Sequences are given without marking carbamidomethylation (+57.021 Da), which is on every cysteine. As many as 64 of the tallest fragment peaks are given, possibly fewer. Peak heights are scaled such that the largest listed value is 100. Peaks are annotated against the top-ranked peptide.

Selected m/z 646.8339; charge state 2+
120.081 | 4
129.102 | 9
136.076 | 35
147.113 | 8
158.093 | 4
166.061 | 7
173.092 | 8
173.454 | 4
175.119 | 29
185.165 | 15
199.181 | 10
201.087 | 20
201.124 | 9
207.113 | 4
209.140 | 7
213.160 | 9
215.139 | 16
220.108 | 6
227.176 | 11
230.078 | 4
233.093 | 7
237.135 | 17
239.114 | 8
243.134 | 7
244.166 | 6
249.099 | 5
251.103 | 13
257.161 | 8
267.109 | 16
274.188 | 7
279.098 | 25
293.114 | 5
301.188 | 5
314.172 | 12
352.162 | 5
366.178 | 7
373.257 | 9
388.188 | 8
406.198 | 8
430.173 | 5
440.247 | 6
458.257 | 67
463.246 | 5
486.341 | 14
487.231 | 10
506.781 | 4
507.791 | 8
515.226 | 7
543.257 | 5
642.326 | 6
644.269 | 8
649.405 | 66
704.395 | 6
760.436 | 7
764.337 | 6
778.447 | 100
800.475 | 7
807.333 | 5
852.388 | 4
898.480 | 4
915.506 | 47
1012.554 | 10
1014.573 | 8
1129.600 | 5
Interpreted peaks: 175.12 (y1+ +R) | 274.19 (y2+ +V) | 373.26 (y3+ +V) | 486.34 (y4+ +L) | 649.41 (y5+ +Y) | 778.45 (y6+ +E) | 915.51 (y7+ +H) | 458.26 (y7++) | 1014.57 (y8+ +V) | 507.79 (y8++) | 1129.60 (y9+ +D) | 279.10 (b2+ +YD) | 515.23 (b4+ +VH) | 644.27 (b5+ +E) | 807.33 (b6+ +Y) | 158.09 (y1-NH3+) | 257.16 (y2-NH3+) | 760.44 (y6-H2O+) | 898.48 (y7-NH3+) | 251.10 (a2+) | 487.23 (a4+) | 185.17 (int LV-CO) | 209.14 (int VH-CO) | 213.16 (int LV) | 237.14 (int VH) | 239.11 (int HE-CO) | 249.10 (int HE-H2O) | 267.11 (int HE) | 293.11 (int EY) | 352.16 (int DVH) | 366.18 (int VHE) | 388.19 (int EYL-H2O) | 406.20 (int EYL) | 430.17 (int HEY) | 543.26 (int HEYL) | 136.08 (imm Y)
What it could be:
#1 YDVHEYLVVR - 0.99
Formula: C60H89N15O17 | Theoretical neutral mass: 1291.6561 Da | Precursor error: -2.2 ppm | Cleavages seen: 9 of 9 | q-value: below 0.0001 | Organism: Fusobacterium nucleatum | Order not fixed by the main ion series: none

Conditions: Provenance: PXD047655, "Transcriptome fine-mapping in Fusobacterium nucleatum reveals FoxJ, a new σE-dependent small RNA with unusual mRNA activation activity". Organism(s): Fusobacterium nucleatum subsp. nucleatum ATCC 23726. The sample: strain: ATCC 23726; material: cells; genome: NZ_CP028109.1. The digestion used trypsin. Acquisition: HCD on Orbitrap Fusion.